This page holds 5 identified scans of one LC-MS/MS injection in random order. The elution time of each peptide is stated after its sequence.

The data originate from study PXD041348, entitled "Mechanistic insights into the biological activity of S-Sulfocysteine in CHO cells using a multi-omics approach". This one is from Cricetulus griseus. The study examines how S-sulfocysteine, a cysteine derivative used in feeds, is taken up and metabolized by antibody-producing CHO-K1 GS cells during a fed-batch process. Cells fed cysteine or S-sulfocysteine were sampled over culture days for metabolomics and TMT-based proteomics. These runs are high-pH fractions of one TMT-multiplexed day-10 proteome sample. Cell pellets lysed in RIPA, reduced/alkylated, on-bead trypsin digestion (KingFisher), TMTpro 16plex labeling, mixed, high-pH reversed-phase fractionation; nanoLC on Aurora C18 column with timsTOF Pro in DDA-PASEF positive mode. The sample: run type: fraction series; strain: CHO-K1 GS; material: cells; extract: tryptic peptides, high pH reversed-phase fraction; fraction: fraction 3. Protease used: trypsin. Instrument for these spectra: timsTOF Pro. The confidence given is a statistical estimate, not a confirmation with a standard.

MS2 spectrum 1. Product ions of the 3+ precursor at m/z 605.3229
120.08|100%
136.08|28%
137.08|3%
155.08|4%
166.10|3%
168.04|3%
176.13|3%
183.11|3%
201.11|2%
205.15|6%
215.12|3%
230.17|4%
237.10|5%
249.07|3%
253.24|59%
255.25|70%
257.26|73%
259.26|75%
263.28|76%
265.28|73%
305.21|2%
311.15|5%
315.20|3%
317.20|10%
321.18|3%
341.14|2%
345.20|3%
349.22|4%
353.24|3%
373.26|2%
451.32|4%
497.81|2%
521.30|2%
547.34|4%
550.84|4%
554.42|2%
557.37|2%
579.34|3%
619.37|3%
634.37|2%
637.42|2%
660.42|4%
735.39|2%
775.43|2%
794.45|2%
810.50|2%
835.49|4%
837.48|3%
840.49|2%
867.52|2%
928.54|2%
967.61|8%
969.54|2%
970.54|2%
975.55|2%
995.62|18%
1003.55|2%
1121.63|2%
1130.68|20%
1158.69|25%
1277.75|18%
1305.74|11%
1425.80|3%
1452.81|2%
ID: [+304.2071]-K[+304.2071]SGNYFFLDD (prob. 95%)
Peak annotations:
Imm-F: 120.08
Imm-Y: 136.08
b5: 1158.69
b4: 995.62
b6: 1305.74
Imm-Y isotope: 137.08
y2: 249.07
tag ion: 305.21
b7: 1452.81
RT: 122.9 min

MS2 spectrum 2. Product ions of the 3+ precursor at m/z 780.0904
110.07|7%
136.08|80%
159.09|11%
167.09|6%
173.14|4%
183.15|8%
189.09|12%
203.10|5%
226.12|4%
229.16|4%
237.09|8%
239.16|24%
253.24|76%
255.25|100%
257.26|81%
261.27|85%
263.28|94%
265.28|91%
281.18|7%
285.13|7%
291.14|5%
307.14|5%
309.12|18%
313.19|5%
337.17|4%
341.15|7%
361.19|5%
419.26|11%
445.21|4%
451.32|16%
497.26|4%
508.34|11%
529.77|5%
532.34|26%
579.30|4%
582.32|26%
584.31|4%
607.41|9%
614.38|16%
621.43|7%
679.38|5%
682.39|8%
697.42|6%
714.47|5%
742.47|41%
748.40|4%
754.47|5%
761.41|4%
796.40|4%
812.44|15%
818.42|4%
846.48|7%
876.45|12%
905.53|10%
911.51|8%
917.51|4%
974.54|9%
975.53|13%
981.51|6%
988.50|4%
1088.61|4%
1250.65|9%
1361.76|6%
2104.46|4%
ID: [+304.2071]-NLPIYSEEIVDM[+15.9949]YK[+304.2071] (prob. 99%)
Peak annotations:
Imm-Y: 136.08
b4: 742.47
b2: 532.34
y1: 451.32
y2: 614.38
y4-CH4SO: 812.44
y5: 975.53
y4: 876.45
b1: 419.26
b5: 905.53
b8: 1250.65
y5-CH4SO: 911.51
y3-CH4SO: 697.42
y3: 761.41
y6: 1088.61
Probably mixed in: [+304.2071]-YGGPPPDSVYSGVQPGIGTEVFVGK[+304.2071], charge 4, m/z 779.67; its peaks: y2 508.34, b3 582.32, y3 607.41, y4 754.47, b7 988.50
RT: 139.5 min

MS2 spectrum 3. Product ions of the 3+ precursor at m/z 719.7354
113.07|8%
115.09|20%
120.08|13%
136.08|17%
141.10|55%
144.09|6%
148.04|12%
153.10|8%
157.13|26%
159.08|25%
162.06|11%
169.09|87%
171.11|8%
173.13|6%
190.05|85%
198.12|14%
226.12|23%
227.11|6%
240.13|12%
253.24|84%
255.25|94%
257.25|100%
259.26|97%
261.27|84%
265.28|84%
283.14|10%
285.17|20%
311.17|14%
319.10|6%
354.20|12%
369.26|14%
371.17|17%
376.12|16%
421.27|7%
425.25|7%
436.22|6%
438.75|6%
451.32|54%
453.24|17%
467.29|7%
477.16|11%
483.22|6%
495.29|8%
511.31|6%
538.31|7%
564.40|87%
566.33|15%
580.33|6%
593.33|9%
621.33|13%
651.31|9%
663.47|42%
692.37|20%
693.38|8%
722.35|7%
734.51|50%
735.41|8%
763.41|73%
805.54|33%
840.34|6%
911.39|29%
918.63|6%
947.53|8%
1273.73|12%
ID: [+42.0106]-M[+15.9949]EGTPQGVAPAAALAAVLK[+304.2071] (prob. 99%)
Peak annotations:
y2: 564.40
b1: 190.05
y1: 451.32
y4: 734.51
y3: 663.47
y5: 805.54
b9-H2O: 911.39
int(PQGVA): 453.24
b3: 376.12
int(APAA): 311.17
int(APA): 240.13
a1: 162.06
b4: 477.16
int(PAAALA): 495.29
b8-H2O: 840.34
b2: 319.10
y6: 918.63
RT: 167.2 min

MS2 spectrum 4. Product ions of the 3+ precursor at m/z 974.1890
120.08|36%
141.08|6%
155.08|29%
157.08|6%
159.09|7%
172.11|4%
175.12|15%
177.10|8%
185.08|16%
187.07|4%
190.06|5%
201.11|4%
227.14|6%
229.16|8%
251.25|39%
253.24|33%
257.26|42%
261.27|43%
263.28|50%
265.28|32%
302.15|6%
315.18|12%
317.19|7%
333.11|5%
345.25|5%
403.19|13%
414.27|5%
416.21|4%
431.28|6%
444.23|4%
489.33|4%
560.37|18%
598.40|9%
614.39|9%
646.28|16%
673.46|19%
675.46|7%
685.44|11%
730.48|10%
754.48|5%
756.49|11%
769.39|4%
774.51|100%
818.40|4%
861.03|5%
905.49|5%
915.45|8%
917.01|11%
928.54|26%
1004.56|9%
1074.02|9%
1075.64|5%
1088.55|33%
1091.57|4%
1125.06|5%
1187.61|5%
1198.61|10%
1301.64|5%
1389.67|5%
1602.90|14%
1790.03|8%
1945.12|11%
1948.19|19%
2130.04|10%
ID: [+304.2071]-LAALTPGFTGADISNVC[+57.0215]NEAALIAAR (prob. 99%)
Peak annotations:
b5: 774.51
Imm-F: 120.08
y10: 1088.55
y9: 928.54
b4: 673.46
b3: 560.37
y1: 175.12
b5-H2O: 756.49
y7: 685.44
y21-NH3: 2130.04
y6: 614.39
y21(2+): 1074.02
y3: 317.19
int(PGF): 302.15
b8: 1075.64
y11: 1187.61
y12: 1301.64
b2: 489.33
RT: 164.9 min

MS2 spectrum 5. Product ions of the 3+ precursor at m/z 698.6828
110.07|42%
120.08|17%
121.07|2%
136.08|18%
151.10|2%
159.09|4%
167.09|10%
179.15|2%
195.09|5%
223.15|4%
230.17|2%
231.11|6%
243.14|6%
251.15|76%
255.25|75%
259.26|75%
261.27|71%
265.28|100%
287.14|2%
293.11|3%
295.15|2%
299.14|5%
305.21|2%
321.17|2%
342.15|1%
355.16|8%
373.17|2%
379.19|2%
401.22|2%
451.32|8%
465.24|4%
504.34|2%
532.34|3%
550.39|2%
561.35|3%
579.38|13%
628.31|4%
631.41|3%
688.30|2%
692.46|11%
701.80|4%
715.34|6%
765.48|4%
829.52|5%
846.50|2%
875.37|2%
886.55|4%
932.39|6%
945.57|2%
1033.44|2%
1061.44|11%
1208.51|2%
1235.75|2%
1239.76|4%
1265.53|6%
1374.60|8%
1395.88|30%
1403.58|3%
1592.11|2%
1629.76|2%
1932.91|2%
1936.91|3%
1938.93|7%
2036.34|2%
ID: [+304.2071]-C[+57.0215]YSC[+57.0215]GEFGHIQK[+304.2071] (prob. 99%)
Peak annotations:
Imm-H: 110.07
Imm-Y: 136.08
Imm-F: 120.08
y2: 579.38
y3: 692.46
b6: 1061.44
y1: 451.32
b8: 1265.53
b5: 932.39
b3: 715.34
y4: 829.52
y5: 886.55
b2: 628.31
b9(2+): 701.80
b1: 465.24
b7: 1208.51
b4: 875.37
tag ion: 305.21
a6: 1033.44
int(FGH): 342.15
RT: 80.3 min